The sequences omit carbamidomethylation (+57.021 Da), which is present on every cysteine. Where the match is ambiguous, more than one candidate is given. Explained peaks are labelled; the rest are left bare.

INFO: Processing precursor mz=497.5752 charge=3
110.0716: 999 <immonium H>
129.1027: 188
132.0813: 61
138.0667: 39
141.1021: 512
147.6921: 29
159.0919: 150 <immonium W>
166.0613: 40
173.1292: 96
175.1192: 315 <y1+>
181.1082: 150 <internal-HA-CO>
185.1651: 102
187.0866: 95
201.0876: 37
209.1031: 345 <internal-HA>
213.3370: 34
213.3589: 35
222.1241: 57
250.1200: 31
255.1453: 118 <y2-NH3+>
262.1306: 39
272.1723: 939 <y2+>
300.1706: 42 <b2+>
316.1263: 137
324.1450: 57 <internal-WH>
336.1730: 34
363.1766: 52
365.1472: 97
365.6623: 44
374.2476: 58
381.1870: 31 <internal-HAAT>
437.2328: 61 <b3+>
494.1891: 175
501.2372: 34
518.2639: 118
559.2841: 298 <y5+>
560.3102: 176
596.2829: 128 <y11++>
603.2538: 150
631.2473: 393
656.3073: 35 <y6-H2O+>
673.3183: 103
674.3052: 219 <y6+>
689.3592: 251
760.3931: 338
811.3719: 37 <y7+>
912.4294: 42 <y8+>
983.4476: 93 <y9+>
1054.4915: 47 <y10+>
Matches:
1) LWHAATHN(+0.98)GTEPR, high
Chemical formula: C65H95N21O20
Mass error: -1.6 ppm
Explained intensity: 54%
Bonds covered: 9 of 12
Measured neutral mass: 1489.704 Da
Residues the ladder does not order: L1-W2, G9-E11

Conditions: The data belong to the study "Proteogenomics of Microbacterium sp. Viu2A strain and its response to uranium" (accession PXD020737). The specimen is from Microbacterium sp. Conditions of this sample: strain: Viu2A. The protease used was trypsin. For these measurements the instrument was Q Exactive HF.